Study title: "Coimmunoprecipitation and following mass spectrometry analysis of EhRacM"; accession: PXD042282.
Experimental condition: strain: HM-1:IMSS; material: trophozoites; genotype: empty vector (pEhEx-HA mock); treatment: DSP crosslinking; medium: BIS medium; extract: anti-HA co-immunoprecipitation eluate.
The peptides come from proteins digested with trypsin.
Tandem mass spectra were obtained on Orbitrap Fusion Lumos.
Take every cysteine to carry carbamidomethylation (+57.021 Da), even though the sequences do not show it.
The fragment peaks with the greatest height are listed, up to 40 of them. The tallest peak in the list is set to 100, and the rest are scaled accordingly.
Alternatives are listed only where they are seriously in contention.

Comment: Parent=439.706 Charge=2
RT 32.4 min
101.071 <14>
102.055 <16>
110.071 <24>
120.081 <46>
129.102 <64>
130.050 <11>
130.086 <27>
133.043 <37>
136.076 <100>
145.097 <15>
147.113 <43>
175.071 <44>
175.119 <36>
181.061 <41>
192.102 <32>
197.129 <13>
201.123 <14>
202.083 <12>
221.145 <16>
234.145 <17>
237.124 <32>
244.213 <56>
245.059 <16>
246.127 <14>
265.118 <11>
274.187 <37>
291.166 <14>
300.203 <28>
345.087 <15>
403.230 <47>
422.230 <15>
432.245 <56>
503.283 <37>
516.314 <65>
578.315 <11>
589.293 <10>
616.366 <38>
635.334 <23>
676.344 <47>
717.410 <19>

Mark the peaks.
102.055: imm. E
133.043: imm. C(cam)
175.071: a2
175.119: y1
274.187: y2
345.087: b3-H2O
403.230: y3
516.314: y4
676.344: y5

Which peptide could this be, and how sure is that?
1) DSCLEVR (99%)

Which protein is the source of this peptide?
HEAT repeat domain containing protein (EHI_124530, C4LZI8), residues 170 to 176.

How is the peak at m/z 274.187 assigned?
mz=274.187; ion=y2; description=the last 2 residues (VR), charge 1+